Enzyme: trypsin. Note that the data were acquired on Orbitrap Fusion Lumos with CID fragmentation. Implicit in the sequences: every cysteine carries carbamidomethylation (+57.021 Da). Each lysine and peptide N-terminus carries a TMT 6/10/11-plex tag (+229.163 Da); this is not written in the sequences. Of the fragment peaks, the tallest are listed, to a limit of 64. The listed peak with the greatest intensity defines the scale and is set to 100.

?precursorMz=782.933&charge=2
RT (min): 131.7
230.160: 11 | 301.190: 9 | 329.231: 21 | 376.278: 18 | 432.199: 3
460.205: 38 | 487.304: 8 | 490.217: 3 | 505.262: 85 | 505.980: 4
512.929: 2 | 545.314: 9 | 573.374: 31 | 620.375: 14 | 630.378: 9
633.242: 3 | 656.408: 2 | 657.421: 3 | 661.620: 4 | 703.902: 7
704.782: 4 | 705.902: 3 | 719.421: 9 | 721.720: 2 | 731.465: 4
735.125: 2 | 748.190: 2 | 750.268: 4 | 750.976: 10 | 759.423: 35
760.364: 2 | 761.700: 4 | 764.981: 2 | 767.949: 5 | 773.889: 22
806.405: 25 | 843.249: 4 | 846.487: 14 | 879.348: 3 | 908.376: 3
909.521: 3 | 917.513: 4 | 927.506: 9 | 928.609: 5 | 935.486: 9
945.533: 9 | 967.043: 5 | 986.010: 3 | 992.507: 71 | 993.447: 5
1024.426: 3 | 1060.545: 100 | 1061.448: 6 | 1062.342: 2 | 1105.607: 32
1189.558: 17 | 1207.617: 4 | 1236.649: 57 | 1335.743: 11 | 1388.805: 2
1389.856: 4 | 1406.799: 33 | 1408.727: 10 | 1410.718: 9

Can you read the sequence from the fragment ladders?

For precursor m/z 782.933 and charge 2+: neutral mass 1563.851 Da.

y ions: C-terminus first, starting mass water plus a proton (19.018):
y1 376.278: +357.260 = K(+229.16)
y ion 719.421: +343.143 = a stretch of undetermined residues
y ion 935.486: +216.065 = possibly D + T, or E + S
y ion 992.507: +57.021 = G
y ion 1105.607: +113.100 = L/I
y ion 1236.649: +131.042 = M
The last y ion falls 328.21 short of MH+, which corresponds to V with the terminal +229.16

The b series goes from the N-terminus, and its starting value is a proton (1.007):
b1 329.231: +328.224 = V with the terminal +229.16
b3 573.374: +244.143 = possibly L/I + M
b4 630.378: +57.004 = G
b5 759.423: +129.045 = E
b7 945.533: +186.110 = possibly S + V
b8 1060.545: +115.012 = D
End of the b ladder to MH+ - H2O: 486.30 = possibly E + K(+229.16)

Between the cleavages of b 759.423 and y 719.421, by the precursor mass: 87.02 = S
Between the cleavages of b 945.533 and y 719.421, by the precursor mass: 99.09 = V
Between the cleavages of b 1060.545 and y 376.278, by the precursor mass: 129.04 = E

Sequence matched: VMIGESVDEK (theoretical mass 1563.858 Da). These steps cannot tell L from I.

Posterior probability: 0.99
Fragment annotation:
- 329.231: b1
- 376.278: y1
- 487.304: y2-H2O
- 573.374: b3
- 630.378: b4
- 719.421: y4
- 759.423: b5
- 846.487: b6
- 917.513: y6-H2O
- 927.506: b7-H2O
- 935.486: y6
- 945.533: b7
- 992.507: y7
- 1060.545: b8
- 1105.607: y8
- 1189.558: b9
- 1236.649: y9